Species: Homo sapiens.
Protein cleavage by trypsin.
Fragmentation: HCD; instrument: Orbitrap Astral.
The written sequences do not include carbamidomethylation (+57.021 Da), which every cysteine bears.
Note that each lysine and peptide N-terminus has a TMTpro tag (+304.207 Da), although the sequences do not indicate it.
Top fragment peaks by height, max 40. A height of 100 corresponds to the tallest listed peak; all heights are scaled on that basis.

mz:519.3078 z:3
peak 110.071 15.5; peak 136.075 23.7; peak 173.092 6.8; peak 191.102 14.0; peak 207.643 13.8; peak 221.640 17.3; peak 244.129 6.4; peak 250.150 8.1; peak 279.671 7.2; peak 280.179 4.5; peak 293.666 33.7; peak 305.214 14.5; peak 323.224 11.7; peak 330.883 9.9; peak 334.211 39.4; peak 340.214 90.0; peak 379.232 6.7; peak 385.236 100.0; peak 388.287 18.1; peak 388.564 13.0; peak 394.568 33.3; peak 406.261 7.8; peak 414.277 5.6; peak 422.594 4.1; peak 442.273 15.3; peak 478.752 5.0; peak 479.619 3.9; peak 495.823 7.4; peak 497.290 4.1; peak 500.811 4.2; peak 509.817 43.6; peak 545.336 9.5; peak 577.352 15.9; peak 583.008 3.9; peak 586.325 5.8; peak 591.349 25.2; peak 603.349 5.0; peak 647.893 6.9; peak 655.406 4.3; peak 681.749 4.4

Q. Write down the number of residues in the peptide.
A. 9 amino acid residues.

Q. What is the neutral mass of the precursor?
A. Evaluating 3 × (m/z − 1.00728) gives 1554.902 Da.

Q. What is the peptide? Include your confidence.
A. HGSKYLATA
Est. probability: 0.99
Could also be: none

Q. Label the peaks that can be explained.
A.
* 110.07 = immonium H
* 136.08 = immonium Y
* 173.09 = y2-H2O
* 191.10 = y2
* 221.64 = b1^2
* 244.13 = y3-H2O
* 250.15 = b2^2
* 293.67 = b3^2
* 305.21 = tag ion
* 414.28 = a1
* 442.27 = b1
* 500.81 = b4-H2O^2
* 509.82 = b4^2
* 586.33 = b3
* 591.35 = b5^2
* 647.89 = b6^2

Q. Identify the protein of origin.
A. Myelin basic protein (MBP, P02686), residues 144 to 152.

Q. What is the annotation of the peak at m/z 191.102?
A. Ion: y2. m/z: 191.102. Corresponds to the last 2 residues (TA), charge 1+.

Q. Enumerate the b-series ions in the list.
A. b1, b2, b3, b4, b5 and b6.